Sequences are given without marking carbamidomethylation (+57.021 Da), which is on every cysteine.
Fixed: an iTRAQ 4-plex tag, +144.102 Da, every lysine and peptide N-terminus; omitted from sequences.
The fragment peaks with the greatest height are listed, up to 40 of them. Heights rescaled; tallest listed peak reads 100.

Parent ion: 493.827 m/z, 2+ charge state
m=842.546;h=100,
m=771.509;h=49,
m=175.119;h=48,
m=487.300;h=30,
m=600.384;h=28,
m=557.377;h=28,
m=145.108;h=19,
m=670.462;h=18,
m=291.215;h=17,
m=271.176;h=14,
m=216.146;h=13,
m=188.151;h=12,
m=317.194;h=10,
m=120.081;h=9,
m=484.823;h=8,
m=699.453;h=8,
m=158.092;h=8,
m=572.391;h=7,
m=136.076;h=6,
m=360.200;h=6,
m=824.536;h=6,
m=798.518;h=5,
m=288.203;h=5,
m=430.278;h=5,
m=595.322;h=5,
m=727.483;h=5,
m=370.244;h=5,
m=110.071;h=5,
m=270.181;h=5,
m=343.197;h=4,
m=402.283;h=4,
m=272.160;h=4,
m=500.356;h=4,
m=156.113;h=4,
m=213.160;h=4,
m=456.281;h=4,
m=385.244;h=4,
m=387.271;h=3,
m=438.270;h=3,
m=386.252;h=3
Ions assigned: 175.119 is y1; 288.203 is y2; 387.271 is y3; 500.356 is y4; 557.377 is y5; 670.462 is y6; 771.509 is y7; 216.146 is b1; 317.194 is b2; 430.278 is b3; 487.300 is b4; 600.384 is b5; 699.453 is b6; 158.092 is y1-17; 271.176 is y2-17; 370.244 is y3-17; 188.151 is a1; 402.283 is a3; 572.391 is a5; 484.823 is prec-18^2; 213.160 is LV internal; 270.181 is GLV internal; 272.160 is TLG internal; 385.244 is TLGL internal; 145.108 is cleaved tag
Match: ATLGLVLR 0.99
Mods: only the fixed ones | Chemical formula: C42[13C]3H83N12[15N]O11 | Calculated mass: 985.6406 Da | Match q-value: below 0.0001 | Taxon: Mus musculus | Order not fixed by the main ion series: none

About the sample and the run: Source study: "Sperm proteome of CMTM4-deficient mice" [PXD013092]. The sample derives from Mus musculus. Recorded for this sample: material: sperm; itraq mix: Cmtm4 knockout and wild type. Cleaved with trypsin. MS/MS acquired on Q Exactive.